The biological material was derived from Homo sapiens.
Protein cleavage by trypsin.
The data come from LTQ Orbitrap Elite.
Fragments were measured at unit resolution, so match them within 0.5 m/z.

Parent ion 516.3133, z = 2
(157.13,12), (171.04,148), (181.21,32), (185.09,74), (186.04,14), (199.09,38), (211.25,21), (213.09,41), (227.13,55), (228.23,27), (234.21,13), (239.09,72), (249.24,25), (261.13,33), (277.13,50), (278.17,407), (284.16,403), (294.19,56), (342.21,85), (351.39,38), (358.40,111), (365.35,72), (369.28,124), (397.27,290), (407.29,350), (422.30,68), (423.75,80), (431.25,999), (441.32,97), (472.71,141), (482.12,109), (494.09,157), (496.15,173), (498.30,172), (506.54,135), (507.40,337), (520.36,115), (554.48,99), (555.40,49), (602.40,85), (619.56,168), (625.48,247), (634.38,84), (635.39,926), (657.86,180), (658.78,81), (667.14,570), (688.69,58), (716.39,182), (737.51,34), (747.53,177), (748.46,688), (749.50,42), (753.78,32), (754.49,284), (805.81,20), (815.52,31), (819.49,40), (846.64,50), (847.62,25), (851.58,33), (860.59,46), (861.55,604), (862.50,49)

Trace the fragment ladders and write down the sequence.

Precursor neutral mass is 1030.612 Da (m/z 516.3133, charge state 2+).

Here is the y series, read from the C-terminus and starting from water plus a proton (19.018):
y 181.21: +162.19 = a stretch of undetermined residues
y 278.17: +96.96 = P
y 407.29: +129.12 = E
y 520.36: +113.07 = L/I
y 635.39: +115.03 = D
y 748.46: +113.07 = L/I
y 861.55: +113.09 = L/I
Beyond the last y ion, up to the whole peptide (MH+): 170.07 = perhaps A + V, or G + L/I (order unknown)

b ladder from the N-terminus, baseline proton = 1.007:
b2 171.04: +170.03 = perhaps A + V, or G + L/I (order unknown)
b3 284.16: +113.12 = L/I
b4 397.27: +113.11 = L/I
b6 625.48: +228.21 = perhaps D + L/I, or E + V, or M + P, or N + N (order unknown)
b7 754.49: +129.01 = E
b8 851.58: +97.09 = P
From the final b ion to the full peptide (MH+, water subtracted): 162.03 = a stretch of undetermined residues

What the steps support is (170.03 Da)LLDLEP(162.19 Da); they leave the rest open. Leu and Ile weigh the same, so both are written L.

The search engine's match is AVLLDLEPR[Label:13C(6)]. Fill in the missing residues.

- AV: calculated 170.106, observed 170.03
- R[Label:13C(6)]: calculated 162.121, observed 162.19
Whole peptide: calculated 1030.612 Da, measured 1030.612.

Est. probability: 99%
Peak labels:
| m/z | ion |
|---|---|
| 181.21 | y1+ |
| 278.17 | y2+ |
| 407.29 | y3+ |
| 520.36 | y4+ |
| 635.39 | y5+ |
| 748.46 | y6+ |
| 861.55 | y7+ |
| 431.25 | y7++ |
| 171.04 | b2+ |
| 284.16 | b3+ |
| 397.27 | b4+ |
| 625.48 | b6+ |
| 754.49 | b7+ |
| 851.58 | b8+ |
| 369.28 | a4+ |
| 507.40 | p-H2O++ |
| 749.50 | y6+ 13C |
| 862.50 | y7+ 13C |